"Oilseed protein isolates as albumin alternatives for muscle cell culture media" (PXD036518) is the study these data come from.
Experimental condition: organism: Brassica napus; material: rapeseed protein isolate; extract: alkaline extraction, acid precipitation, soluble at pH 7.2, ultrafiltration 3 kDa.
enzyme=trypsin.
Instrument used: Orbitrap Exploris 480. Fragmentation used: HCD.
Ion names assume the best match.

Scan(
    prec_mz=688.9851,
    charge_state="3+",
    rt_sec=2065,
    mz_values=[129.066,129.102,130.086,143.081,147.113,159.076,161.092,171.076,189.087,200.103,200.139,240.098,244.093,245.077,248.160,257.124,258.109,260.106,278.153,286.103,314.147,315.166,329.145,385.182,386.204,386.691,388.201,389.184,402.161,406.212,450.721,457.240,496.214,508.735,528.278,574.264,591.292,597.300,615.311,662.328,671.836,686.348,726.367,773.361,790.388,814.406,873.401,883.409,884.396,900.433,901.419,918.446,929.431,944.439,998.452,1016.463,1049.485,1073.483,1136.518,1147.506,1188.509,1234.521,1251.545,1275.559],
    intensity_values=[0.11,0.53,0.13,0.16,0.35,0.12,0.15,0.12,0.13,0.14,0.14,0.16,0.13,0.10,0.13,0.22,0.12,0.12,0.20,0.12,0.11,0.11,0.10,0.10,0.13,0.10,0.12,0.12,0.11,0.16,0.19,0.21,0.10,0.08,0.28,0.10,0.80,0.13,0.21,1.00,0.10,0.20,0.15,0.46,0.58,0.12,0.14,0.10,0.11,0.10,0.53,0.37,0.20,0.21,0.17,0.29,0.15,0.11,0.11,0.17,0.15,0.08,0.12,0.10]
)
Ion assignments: int(AG) at 129.066 | y1-18 at 129.102 | y1-17 at 130.086 | int(AA) at 143.081 | y1 at 147.113 | int(AS) at 159.076 | int(AQ) at 200.103 | b2 at 200.139 | int(QD) at 244.093 | int(QQ) at 257.124 | int(DAA) at 258.109 | int(MQ) at 260.106 | y2 at 278.153 | int(GQQ) at 314.147 | b3 at 315.166 | int(DAAA) at 329.145 | int(QQAG) at 385.182 | b4 at 386.204 | y3-18 at 388.201 | y3-17 at 389.184 | int(SAQD) at 402.161 | y3 at 406.212 | b5 at 457.240 | b11^2+ at 508.735 | b6 at 528.278 | y5 at 591.292 | b7-18 at 597.300 | b7 at 615.311 | y6 at 662.328 | b8 at 686.348 | y7-17 at 773.361 | y7 at 790.388 | b9 at 814.406 | y8-17 at 901.419 | y8 at 918.446 | b10 at 929.431 | b11-18 at 998.452 | b11 at 1016.463 | y9 at 1049.485 | y10 at 1136.518 | b12 at 1147.506 | y11-17 at 1234.521 | y11 at 1251.545 | b13 at 1275.559
Peptide: AKDAAASAQDSMQQAGQQMK
Certainty: confident
Modifications: none | Elemental formula: C81H137N27O32S2 | Calculated monoisotopic mass: 2063.9364 Da | Order not fixed by the main ion series: A1-K2, G16-Q17